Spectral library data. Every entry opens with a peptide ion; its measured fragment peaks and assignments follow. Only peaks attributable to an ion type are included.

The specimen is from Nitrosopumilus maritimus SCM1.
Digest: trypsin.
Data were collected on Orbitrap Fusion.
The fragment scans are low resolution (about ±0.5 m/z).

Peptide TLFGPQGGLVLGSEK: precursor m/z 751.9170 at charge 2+
peak 542.82 / 1.000 = y11 2+
peak 859.50 / 0.962 = y9
peak 1141.73 / 0.939 = y12
peak 187.14 / 0.891 = a2
peak 215.15 / 0.832 = b2
peak 1084.68 / 0.783 = y11
peak 1142.68 / 0.585 = y12 isotope
peak 644.92 / 0.506 = y13 2+
peak 533.33 / 0.433 = y5
peak 1288.77 / 0.406 = y13
peak 420.28 / 0.344 = y4
peak 1085.62 / 0.338 = y11 isotope
peak 1289.76 / 0.309 = y13 isotope
peak 571.35 / 0.293 = y12 2+
peak 802.53 / 0.291 = y8
peak 860.53 / 0.257 = y9 isotope
peak 632.36 / 0.204 = y6
peak 970.56 / 0.165 = b10
peak 987.62 / 0.156 = y10
peak 988.64 / 0.111 = y10 isotope
peak 419.31 / 0.098 = b4
peak 362.19 / 0.089 = b3
peak 363.23 / 0.089 = y3
peak 147.12 / 0.079 = y1
peak 430.29 / 0.078 = y9 2+
peak 971.63 / 0.074 = b10 isotope
peak 745.49 / 0.073 = y7
peak 421.28 / 0.068 = y4 isotope
peak 626.29 / 0.065 = b6-H2O
peak 803.59 / 0.064 = y8 isotope
peak 276.23 / 0.062 = y2
peak 346.23 / 0.052 = y3-NH3
Chance of being right: 99%

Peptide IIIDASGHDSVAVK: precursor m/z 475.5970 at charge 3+
peak 199.19 / 1.000 = a2
peak 147.10 / 0.394 = y1
peak 599.76 / 0.266 = y12 2+
peak 1085.60 / 0.265 = y11
peak 229.17 / 0.260 = y2-NH3
peak 543.26 / 0.258 = y11 2+
peak 227.14 / 0.251 = b2
peak 485.79 / 0.235 = y10 2+
peak 812.38 / 0.201 = y8
peak 450.26 / 0.184 = y9 2+
peak 656.33 / 0.141 = y13 2+
peak 899.45 / 0.136 = y9
peak 1086.50 / 0.132 = y11 isotope
peak 406.71 / 0.101 = y8 2+
peak 970.52 / 0.099 = y10
peak 755.41 / 0.095 = y7
peak 618.52 / 0.094 = y6
Chance of being right: 99%

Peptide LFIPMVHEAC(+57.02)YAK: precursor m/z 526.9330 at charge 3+
peak 603.31 / 1.000 = y10 2+
peak 233.20 / 0.747 = a2
peak 261.15 / 0.548 = b2
peak 878.40 / 0.337 = y7
peak 977.49 / 0.179 = y8
peak 659.85 / 0.178 = y11 2+
peak 201.12 / 0.168 = y2-NH3
peak 879.46 / 0.163 = y7 isotope
peak 191.11 / 0.160 = y3 2+
peak 741.38 / 0.158 = y6
peak 1205.66 / 0.127 = y10
peak 489.26 / 0.125 = y8 2+
peak 129.04 / 0.115 = y1-H2O
peak 978.54 / 0.115 = y8 isotope
peak 439.73 / 0.108 = y7 2+
peak 136.07 / 0.099 = immonium Y
peak 1108.52 / 0.093 = y9
peak 147.16 / 0.091 = y1
peak 612.32 / 0.088 = y5
peak 554.74 / 0.086 = y9 2+
peak 1206.58 / 0.085 = y10 isotope
peak 742.32 / 0.083 = y6 isotope
peak 218.18 / 0.081 = y2
peak 1109.53 / 0.059 = y9 isotope
peak 541.29 / 0.058 = y4
peak 381.31 / 0.046 = y3
Chance of being right: 99%

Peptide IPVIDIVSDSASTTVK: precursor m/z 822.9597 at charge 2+
peak 1222.68 / 1.000 = y12
peak 994.53 / 0.930 = y10
peak 895.51 / 0.815 = y9
peak 310.25 / 0.756 = b3
peak 1335.80 / 0.727 = y13
peak 538.36 / 0.659 = b5
peak 766.46 / 0.522 = y15 2+
peak 211.15 / 0.417 = b2
peak 1223.67 / 0.393 = y12 isotope
peak 1336.76 / 0.372 = y13 isotope
peak 1107.67 / 0.355 = y11
peak 1434.82 / 0.327 = y14
peak 995.55 / 0.323 = y10 isotope
peak 693.46 / 0.213 = y7
peak 808.42 / 0.182 = y8
peak 423.35 / 0.166 = b4
peak 651.50 / 0.157 = b6
peak 1435.83 / 0.153 = y14 isotope
peak 183.18 / 0.151 = a2
peak 896.47 / 0.151 = y9 isotope
peak 395.37 / 0.140 = a4
peak 1108.63 / 0.138 = y11 isotope
peak 535.37 / 0.113 = y5
peak 539.32 / 0.111 = b5 isotope
peak 623.48 / 0.102 = a6
peak 750.52 / 0.096 = b7
peak 510.39 / 0.083 = a5
peak 246.22 / 0.060 = y2
peak 147.11 / 0.058 = y1
peak 1531.85 / 0.058 = y15
peak 347.25 / 0.056 = y3
peak 448.38 / 0.053 = y4
peak 520.30 / 0.052 = b5-H2O
peak 606.43 / 0.051 = y6
peak 1204.59 / 0.049 = y12-H2O
peak 694.49 / 0.047 = y7 isotope
peak 757.46 / 0.045 = y15-H2O 2+
peak 1532.86 / 0.043 = y15 isotope
peak 652.47 / 0.041 = b6 isotope
peak 814.02 / 0.038 = prec-H2O 2+
peak 751.55 / 0.036 = b7 isotope
peak 282.15 / 0.035 = a3
peak 229.15 / 0.034 = y2-NH3
peak 976.49 / 0.034 = y10-H2O
peak 1317.75 / 0.032 = y13-H2O
peak 130.09 / 0.032 = y1-NH3
Chance of being right: 99%